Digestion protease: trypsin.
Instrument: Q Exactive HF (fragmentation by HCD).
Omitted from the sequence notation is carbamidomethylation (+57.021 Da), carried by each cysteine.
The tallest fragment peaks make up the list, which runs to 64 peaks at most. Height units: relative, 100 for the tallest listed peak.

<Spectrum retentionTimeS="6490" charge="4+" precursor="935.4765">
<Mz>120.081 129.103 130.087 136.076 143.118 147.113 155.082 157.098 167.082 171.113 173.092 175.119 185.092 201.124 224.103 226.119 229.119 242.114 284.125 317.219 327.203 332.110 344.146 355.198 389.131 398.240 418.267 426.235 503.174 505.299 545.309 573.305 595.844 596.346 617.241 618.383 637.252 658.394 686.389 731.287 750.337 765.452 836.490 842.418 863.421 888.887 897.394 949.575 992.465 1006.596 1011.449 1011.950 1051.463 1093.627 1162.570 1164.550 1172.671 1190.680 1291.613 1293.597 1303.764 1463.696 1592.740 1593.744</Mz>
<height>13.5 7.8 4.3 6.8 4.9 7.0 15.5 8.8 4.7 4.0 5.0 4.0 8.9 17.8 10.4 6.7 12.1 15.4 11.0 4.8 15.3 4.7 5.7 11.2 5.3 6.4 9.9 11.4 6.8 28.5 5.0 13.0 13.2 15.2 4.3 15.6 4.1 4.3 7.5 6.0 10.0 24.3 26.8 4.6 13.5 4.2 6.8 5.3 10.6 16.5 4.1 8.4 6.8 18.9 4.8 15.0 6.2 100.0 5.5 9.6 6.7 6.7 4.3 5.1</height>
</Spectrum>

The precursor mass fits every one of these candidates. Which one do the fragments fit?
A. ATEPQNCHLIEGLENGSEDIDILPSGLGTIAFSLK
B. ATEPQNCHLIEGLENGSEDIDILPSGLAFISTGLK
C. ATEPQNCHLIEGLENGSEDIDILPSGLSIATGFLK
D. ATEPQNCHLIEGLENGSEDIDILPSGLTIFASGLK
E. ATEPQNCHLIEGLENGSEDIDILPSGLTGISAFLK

The answer is ATEPQNCHLIEGLENGSEDIDILPSGLAFISTGLK, option B.

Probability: 99%
Peak annotations:
mz,ion
120.081,imm. F
129.103,y1-H2O
130.087,y1-NH3
143.118,internal GL-CO
147.113,y1
155.082,b2-H2O
157.098,internal PS-CO
167.082,internal PS-H2O
171.113,internal GL
173.092,b2
185.092,internal PS
201.124,y4-NH3++
224.103,internal PSG-H2O
226.119,internal PQ
229.119,internal DI
242.114,internal PSG
284.125,b3-H2O
317.219,y3
332.110,internal SED
344.146,internal DID
355.198,internal LPSG
389.131,internal GSED
418.267,y4
426.235,internal PSGLA
505.299,y5
573.305,internal PSGLAF
595.844,y12++
596.346,y12++ M+1
618.383,y6
637.252,internal PQNCH
750.337,internal PQNCHL
765.452,y7
836.490,y8
949.575,y9
1006.596,y10
1051.463,b9
1093.627,y11
1164.550,b10
1172.671,y12-H2O
1190.680,y12
1293.597,b11
1303.764,y13
1463.696,b13
1592.740,b14
1593.744,b14 M+1